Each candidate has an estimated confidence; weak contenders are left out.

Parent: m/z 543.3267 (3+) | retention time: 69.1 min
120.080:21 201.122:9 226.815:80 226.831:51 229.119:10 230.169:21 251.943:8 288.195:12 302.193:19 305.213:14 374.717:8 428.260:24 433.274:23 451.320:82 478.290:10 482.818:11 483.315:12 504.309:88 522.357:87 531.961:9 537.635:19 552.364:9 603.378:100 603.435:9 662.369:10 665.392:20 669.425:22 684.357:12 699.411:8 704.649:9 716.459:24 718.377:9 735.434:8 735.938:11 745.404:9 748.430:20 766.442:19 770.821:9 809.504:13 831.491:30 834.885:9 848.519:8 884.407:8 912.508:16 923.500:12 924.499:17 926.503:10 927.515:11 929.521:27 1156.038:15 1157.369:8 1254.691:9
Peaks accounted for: 451.320 [y1], 522.357 [y2], 669.425 [y3], 912.508 [y5], 433.274 [b1], 504.309 [b2], 603.378 [b3], 716.459 [b4], 831.491 [b5], 201.122 [int LD-CO], 229.119 [int LD], 120.080 [immonium F], 305.213 [cleaved tag]
Peptide: [TMTpro]-QAVLDQFAK[TMTpro]
How sure: 0.99
Alternatives: none
Modified residues: a TMTpro tag on the N-terminus and a TMTpro tag on K9; Calculated mass: 1626.9590 Da; Share of listed intensity explained: 47%; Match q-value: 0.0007; Measured neutral mass: 1626.958 Da; Stretches of unproven order: none

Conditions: Cleavage enzyme: trypsin. MS/MS acquired on Orbitrap Fusion Lumos.